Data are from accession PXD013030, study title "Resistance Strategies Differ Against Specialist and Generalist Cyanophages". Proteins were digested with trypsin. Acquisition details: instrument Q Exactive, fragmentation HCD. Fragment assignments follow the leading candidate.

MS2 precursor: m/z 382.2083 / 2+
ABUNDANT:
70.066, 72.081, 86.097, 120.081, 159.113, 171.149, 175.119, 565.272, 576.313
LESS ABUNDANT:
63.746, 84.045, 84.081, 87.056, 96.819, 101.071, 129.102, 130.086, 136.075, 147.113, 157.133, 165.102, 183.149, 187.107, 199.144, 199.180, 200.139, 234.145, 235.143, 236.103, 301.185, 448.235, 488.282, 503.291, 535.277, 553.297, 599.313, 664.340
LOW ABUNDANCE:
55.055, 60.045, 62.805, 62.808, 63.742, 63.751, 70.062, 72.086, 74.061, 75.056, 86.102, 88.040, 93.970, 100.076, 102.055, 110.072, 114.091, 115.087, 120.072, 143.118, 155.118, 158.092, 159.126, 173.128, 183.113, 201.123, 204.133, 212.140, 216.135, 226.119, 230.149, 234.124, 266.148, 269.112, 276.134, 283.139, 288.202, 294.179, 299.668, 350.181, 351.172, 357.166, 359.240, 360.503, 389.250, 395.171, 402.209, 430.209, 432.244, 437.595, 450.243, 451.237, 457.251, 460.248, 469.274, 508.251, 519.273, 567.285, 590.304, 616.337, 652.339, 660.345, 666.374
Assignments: 72.081 immonium V; 84.045 immonium E-H2O; 102.055 immonium E; 120.081 immonium F; 158.092 y(1)-NH3; 171.149 a(2); 175.119 y(1); 199.144 b(2); 283.139 y(5)++; 508.251 y(4); 565.272 y(5); 664.340 y(6)
Possible sequences: {"VVGGFER": "99%"}
Mods: none
Formula: C34H54N10O10
Precursor mass error: -0.5 ppm
Bond coverage: 4 of 6
Measured neutral mass: 762.402 Da
Residues whose order the peaks leave open: G4-E6